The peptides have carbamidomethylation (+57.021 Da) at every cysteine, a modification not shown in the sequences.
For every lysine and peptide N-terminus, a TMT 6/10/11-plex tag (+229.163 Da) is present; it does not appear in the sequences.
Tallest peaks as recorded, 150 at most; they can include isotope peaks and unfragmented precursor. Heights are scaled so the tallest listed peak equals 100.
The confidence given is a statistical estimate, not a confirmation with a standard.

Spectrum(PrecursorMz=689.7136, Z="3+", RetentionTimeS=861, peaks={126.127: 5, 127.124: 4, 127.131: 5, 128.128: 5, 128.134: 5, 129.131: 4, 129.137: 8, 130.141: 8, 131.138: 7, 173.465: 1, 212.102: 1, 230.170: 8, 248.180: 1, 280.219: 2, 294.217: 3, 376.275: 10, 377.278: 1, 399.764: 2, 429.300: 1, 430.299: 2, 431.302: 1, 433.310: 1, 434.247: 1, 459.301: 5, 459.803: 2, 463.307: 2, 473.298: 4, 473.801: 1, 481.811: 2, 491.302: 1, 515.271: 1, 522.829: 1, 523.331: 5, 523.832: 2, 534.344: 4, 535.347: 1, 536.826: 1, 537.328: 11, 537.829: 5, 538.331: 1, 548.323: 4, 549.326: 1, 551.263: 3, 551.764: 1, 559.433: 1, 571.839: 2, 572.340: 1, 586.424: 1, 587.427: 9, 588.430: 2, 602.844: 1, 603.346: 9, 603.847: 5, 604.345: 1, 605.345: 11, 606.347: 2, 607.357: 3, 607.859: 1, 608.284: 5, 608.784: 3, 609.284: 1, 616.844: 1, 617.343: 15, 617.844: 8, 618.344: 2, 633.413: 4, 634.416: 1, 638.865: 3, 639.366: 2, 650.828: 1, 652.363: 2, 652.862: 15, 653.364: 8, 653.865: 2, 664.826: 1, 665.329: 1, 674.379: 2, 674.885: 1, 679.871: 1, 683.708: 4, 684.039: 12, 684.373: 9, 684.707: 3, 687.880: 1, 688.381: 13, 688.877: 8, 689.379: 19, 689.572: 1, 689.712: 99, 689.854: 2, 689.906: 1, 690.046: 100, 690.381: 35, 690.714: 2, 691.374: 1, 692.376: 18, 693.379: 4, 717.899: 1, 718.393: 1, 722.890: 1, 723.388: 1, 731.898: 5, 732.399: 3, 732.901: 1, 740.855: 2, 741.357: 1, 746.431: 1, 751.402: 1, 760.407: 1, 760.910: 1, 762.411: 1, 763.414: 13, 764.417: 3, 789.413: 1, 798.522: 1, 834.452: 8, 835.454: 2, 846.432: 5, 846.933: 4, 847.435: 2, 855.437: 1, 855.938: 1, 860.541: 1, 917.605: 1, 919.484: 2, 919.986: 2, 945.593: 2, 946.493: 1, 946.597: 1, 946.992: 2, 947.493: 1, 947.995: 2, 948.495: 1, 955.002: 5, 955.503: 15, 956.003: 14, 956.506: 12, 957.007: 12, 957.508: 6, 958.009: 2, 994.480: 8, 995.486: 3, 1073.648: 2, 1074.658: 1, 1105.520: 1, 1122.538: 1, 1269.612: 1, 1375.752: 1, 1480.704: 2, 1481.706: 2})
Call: KPNFQCAASGGDK
ID confidence: 0.99
Other contenders: none in contention
Molecular formula: C81[13C]12H150N21[15N]3O26S
Calculated monoisotopic mass: 2066.1187 Da
Precursor mass error: +0.1 ppm
Matched intensity: 71%
Protein: Putative 2 iron, 2 sulfur cluster binding protein (CTHT_0047550, G0S9X8)
Protein positions: 118-130
Precursor neutral mass: 2066.119 Da
Ions assigned: 376.275 [y(1)]; 491.302 [y(2)]; 548.323 [y(3)]; 605.345 [y(4)]; 692.376 [y(5)]; 763.414 [y(6)]; 834.452 [y(7)]; 994.480 [y(8)]; 1122.538 [y(9)]; 1269.612 [y(10)]; 1480.704 [y(12)]; 740.855 [y(12)++]; 587.427 [b(1)]; 294.217 [b(1)++]; 798.522 [b(3)]; 399.764 [b(3)++]; 945.593 [b(4)]; 473.298 [b(4)++]; 1073.648 [b(5)]; 537.328 [b(5)++]; 617.343 [b(6)++]; 652.862 [b(7)++]; 1375.752 [b(8)]; 731.898 [b(9)++]; 760.407 [b(10)++]; 846.432 [b(12)++]; 1105.520 [y(9)-NH3]; 679.871 [b(8)-NH3++]; 722.890 [b(9)-H2O++]; 751.402 [b(10)-H2O++]; 559.433 [a(1)]; 683.708 [prec-H2O+++]; 684.039 [prec-NH3+++]; 689.712 [prec+++]; 212.102 [internal PN]; 230.170 [cleaved tag]; 126.127 [reporter ion]; 127.124 [reporter ion]; 127.131 [reporter ion]; 128.128 [reporter ion]; 128.134 [reporter ion]; 129.131 [reporter ion]; 129.137 [reporter ion]; 130.141 [reporter ion]; 131.138 [reporter ion]; 377.278 [y(1) 13C]; 473.801 [b(4)++ 13C]; 537.829 [b(5)++ 13C]; 538.331 [b(5)++ 13C2]; 549.326 [y(3) 13C]; 588.430 [b(1) 13C]; 606.347 [y(4) 13C]; 617.844 [b(6)++ 13C]; 618.344 [b(6)++ 13C2]; 653.364 [b(7)++ 13C]; 653.865 [b(7)++ 13C2]; 684.373 [prec-NH3+++ 13C]; 684.707 [prec-NH3+++ 13C2]; 690.046 [prec+++ 13C]; 690.381 [prec+++ 13C2]; 690.714 [prec+++ 13C3]; 693.379 [y(5) 13C]; 723.388 [b(9)-H2O++ 13C]; 732.399 [b(9)++ 13C]; 732.901 [b(9)++ 13C2]; 741.357 [y(12)++ 13C]; 760.910 [b(10)++ 13C]; 764.417 [y(6) 13C]; 835.454 [y(7) 13C]; 846.933 [b(12)++ 13C]; 847.435 [b(12)++ 13C2]; 946.597 [b(4) 13C]; 995.486 [y(8) 13C]; 1074.658 [b(5) 13C]; 1481.706 [y(12) 13C]

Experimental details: The sample was taken from Thermochaetoides thermophila. The sample: strain: CGMCC 3.17990; material: mycelium; medium: CCM medium; time: 3 days growth; temperature: 30, 50 and 55 °C mixed in one TMT set; fraction: 16. The proteins were cleaved with trypsin. Spectra were acquired by HCD fragmentation; the instrument was Q Exactive Plus.